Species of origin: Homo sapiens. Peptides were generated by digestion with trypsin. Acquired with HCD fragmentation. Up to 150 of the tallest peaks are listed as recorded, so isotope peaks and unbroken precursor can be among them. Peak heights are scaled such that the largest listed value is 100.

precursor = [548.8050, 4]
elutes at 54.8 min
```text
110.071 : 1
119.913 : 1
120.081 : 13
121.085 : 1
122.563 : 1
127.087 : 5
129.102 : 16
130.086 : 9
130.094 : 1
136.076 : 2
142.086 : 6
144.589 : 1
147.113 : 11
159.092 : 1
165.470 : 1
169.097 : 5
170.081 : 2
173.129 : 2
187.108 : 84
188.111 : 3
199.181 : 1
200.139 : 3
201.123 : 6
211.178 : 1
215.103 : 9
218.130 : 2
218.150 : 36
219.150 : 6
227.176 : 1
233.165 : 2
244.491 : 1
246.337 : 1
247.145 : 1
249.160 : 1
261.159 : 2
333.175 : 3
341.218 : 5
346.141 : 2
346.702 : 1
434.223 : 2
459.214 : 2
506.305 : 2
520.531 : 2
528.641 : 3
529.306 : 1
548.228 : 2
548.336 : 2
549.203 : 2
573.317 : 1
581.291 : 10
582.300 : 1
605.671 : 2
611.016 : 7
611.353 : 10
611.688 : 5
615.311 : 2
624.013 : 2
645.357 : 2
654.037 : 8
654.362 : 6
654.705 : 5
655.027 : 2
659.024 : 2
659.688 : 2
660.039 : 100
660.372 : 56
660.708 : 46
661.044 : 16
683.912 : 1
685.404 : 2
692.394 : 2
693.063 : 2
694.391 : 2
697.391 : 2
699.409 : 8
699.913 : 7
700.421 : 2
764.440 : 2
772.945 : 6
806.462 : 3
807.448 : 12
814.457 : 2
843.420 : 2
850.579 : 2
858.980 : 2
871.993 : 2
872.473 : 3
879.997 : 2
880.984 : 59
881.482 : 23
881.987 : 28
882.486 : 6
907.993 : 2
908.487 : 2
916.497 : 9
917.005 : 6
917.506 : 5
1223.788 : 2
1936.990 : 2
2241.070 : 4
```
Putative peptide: DVFLMIRRHKTTIFTDAK, probability 0.99
Chemical formula: C99H162N28O26S
Calculated monoisotopic mass: 2191.1936 Da
Explained intensity: 61%
Bonds covered: 9 of 17
From protein: Elongin-B (ELOB, Q15370)
Precursor neutral mass: 2191.191 Da
Order not fixed by the main ion series: M5-I13
Fragment annotation:
* 110.071 = imm(H)
* 120.081 = imm(F)
* 121.085 = imm(F) iso1
* 129.102 = y1-H2O
* 130.086 = y1-NH3
* 147.113 = y1
* 187.108 = a2
* 188.111 = a2 iso1
* 200.139 = y2-H2O
* 201.123 = y2-NH3
* 215.103 = b2
* 218.150 = y2
* 219.150 = internal VF-CO
* 233.165 = internal FL-CO
* 247.145 = internal VF
* 261.159 = internal FL
* 333.175 = y3
* 434.223 = y4
* 573.317 = y14+++
* 581.291 = y5
* 611.016 = y15+++
* 611.353 = y15+++ iso1
* 611.688 = y15+++ iso2
* 659.024 = b16+++
* 660.039 = y16+++
* 660.372 = y16+++ iso1
* 660.708 = y16+++ iso2
* 661.044 = y16+++ iso3
* 693.063 = y17+++
* 806.462 = b13++
* 879.997 = b14++